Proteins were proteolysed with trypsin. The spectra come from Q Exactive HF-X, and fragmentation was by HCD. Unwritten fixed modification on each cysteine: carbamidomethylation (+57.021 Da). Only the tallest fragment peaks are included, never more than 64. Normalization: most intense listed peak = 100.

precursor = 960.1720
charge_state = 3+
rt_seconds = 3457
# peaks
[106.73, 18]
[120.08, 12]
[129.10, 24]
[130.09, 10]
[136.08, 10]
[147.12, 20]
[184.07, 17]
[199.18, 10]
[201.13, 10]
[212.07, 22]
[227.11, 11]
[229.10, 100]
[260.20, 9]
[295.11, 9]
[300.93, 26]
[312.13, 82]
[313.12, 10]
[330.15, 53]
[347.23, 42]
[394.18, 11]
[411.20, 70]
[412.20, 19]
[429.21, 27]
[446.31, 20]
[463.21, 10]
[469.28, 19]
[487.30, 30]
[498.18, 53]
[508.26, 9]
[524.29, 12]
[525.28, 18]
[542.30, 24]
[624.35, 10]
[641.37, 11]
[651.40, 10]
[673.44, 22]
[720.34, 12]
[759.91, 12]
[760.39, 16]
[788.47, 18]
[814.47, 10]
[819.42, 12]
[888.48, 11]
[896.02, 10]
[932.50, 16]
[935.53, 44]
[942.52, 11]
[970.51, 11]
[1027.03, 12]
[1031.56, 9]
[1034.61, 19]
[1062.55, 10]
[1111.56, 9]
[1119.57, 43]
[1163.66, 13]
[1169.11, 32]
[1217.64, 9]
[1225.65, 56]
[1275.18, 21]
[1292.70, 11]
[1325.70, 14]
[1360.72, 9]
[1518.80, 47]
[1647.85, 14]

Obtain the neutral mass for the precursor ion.
Using (m/z − 1.00728) × 3, the mass is 2877.494 Da.

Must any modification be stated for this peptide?
No, there is none to report.

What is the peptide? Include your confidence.
1. NNTVLVNANYKEPEEEVFDNIVSIK - confident

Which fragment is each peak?
147.12: y1, 260.20: y2, 347.23: y3, 446.31: y4, 673.44: y6, 788.47: y7, 935.53: y8, 1034.61: y9, 1292.70: y11, 1518.80: y13, 759.91: y13^2, 1647.85: y14, 1027.03: y17^2, 1062.55: y18^2, 1119.57: y19^2, 1169.11: y20^2, 1225.65: y21^2, 1275.18: y22^2, 1325.70: y23^2, 229.10: b2, 330.15: b3, 429.21: b4, 542.30: b5, 641.37: b6, 129.10: y1-H2O, 130.09: y1-NH3, 212.07: b2-NH3, 312.13: b3-H2O, 313.12: b3-NH3, 411.20: b4-H2O, 524.29: b5-H2O, 525.28: b5-NH3, 201.13: internal TV, 227.11: internal EP, 120.08: imm(F), 136.08: imm(Y)

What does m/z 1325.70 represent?
Ion y23^2 is the peak at m/z 1325.70: the last 23 residues (TVLVNANYKEPEEEVFDNIVSIK), charge 2+.

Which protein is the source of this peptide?
DUF2977 domain-containing protein (CNY62_01445, A0A1D2KT38, Brochothrix thermosphacta), residues 48 to 72.

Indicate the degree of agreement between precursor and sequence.
Using the theoretical m/z of 960.1538, one obtains an error of +18.9 ppm.

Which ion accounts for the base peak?
The signal at m/z 229.10 is annotated b2: the first 2 residues (NN), charge 1+.